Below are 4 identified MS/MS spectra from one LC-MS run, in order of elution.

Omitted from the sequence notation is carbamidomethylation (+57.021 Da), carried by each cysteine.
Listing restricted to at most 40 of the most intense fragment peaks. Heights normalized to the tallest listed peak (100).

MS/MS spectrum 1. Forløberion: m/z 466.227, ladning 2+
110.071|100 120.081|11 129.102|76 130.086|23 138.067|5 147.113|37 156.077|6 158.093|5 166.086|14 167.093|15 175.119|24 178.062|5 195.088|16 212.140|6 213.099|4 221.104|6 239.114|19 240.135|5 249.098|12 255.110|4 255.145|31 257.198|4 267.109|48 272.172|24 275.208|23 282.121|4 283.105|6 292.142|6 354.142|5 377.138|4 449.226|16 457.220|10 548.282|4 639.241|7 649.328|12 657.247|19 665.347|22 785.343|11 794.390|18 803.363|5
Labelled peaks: 110.071 imm. H, 129.102 y1-H2O, 130.086 y1-NH3, 147.113 y1, 239.114 a2, 249.098 b2-H2O, 257.198 y2-H2O, 267.109 b2, 275.208 y2, 354.142 b3, 457.220 parent-H2O^2, 639.241 b6-H2O, 657.247 b6, 665.347 y6, 785.343 b7, 794.390 y7
First choice: HESSSEKK [secure, 99%]
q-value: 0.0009; Taxon: Homo sapiens; Order not fixed by the main ion series: S4-E6

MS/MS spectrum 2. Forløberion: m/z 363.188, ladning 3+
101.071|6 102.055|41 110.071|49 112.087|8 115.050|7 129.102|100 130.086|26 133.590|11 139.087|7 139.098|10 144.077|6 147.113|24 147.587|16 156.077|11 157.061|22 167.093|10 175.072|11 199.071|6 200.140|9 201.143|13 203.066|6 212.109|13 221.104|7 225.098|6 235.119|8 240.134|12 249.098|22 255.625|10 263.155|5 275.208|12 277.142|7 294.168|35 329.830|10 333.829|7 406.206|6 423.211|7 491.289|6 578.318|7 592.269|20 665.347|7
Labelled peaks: 102.055 imm. E, 110.071 imm. H, 112.087 imm. R-NH3, 129.102 y1-H2O, 130.086 y1-NH3, 147.113 y1, 147.587 b2^2, 212.109 b3^2, 255.625 b4^2, 275.208 y2, 277.142 b2-NH3, 294.168 b2, 423.211 b3, 578.318 y5, 665.347 y6
First choice: RHESSSEKK [secure, 99%]
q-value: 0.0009; Taxon: Homo sapiens; Order not fixed by the main ion series: R1-H2, S5-E7

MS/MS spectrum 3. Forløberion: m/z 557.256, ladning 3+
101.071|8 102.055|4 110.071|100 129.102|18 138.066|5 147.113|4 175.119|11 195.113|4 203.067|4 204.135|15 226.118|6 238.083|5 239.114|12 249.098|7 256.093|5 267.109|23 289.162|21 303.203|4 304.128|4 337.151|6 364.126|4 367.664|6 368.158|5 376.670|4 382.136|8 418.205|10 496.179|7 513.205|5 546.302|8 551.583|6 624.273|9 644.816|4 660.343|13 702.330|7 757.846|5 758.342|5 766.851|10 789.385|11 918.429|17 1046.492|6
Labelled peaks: 101.071 imm. Q, 102.055 imm. E, 110.071 imm. H, 175.119 y1, 239.114 a2, 249.098 b2-H2O, 267.109 b2, 289.162 y2, 304.128 b5-NH3^2, 364.126 b3-H2O, 367.664 b6-H2O^2, 368.158 b6-NH3^2, 376.670 b6^2, 382.136 b3, 418.205 y3, 496.179 b4, 546.302 y4, 551.583 parent-NH3^3, 624.273 b5, 644.816 y10^2, 660.343 y5, 702.330 y11^2, 757.846 y12-H2O^2, 758.342 y12-NH3^2, 766.851 y12^2, 789.385 y6, 918.429 y7, 1046.492 y8
First choice: HEDNKQEENKENR [secure, 99%]
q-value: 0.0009; Taxon: Homo sapiens; Order not fixed by the main ion series: none

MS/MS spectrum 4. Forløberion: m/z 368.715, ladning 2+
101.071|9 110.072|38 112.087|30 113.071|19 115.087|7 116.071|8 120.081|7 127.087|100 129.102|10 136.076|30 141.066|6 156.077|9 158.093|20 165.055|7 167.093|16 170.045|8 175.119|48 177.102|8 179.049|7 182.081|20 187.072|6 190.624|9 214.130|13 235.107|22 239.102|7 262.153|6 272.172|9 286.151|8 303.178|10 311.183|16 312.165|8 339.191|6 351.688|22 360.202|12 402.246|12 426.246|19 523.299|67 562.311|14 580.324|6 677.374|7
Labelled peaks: 112.087 imm. R-NH3, 158.093 y1-NH3, 175.119 y1, 272.172 y2, 311.183 b3, 312.165 y3-NH3, 360.202 parent-NH3^2, 426.246 y4, 562.311 b6, 580.324 y6
First choice: RPGPGPR [probable, 85%]
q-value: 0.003; Taxon: Homo sapiens; Order not fixed by the main ion series: P2-G3, P4-G5

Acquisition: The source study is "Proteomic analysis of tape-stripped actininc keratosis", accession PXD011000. Material from Homo sapiens was analysed. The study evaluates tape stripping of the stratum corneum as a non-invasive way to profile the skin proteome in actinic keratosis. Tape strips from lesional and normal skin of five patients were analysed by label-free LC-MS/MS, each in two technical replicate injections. Experimental condition: material: skin stratum corneum (tape strip); clinical group: normal skin. Proteins were proteolysed with trypsin. Instrument = Q Exactive; fragmentation = HCD.